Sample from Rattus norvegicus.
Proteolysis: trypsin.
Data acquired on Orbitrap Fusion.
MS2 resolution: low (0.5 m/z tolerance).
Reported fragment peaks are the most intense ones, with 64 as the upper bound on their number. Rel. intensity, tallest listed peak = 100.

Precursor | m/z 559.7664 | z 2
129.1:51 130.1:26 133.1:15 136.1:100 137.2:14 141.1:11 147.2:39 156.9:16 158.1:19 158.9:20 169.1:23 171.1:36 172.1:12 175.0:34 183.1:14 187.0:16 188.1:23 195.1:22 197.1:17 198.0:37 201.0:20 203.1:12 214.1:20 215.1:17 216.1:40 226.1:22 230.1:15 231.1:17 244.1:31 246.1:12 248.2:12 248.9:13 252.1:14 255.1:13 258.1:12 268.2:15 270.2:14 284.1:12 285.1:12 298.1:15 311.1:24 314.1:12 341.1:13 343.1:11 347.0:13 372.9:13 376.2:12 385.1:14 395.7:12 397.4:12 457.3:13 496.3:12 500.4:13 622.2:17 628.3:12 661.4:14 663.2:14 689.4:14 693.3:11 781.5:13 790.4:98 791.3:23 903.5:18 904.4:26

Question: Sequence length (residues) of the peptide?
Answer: 10 residues long.

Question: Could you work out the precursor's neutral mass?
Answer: Evaluating 2 × (m/z − 1.00728) gives 1117.518 Da.

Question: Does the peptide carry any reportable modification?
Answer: No.

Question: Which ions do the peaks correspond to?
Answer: 175.0 is y1, 376.2 is y3, 622.2 is y5, 693.3 is y6, 790.4 is y7, 395.7 is y7 2+, 903.5 is y8, 216.1 is b2, 628.3 is b6, 158.1 is y1-NH3, 244.1 is y2-H2O, 198.0 is b2-H2O, 311.1 is b3-H2O, 188.1 is a2, 791.3 is y7 M+1

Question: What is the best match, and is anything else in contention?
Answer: NTLPAMDNSR
Estimated confidence: 0.99

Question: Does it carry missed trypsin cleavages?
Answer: No missed sites.

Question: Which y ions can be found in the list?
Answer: y1, y3, y5, y6, y7 and y8.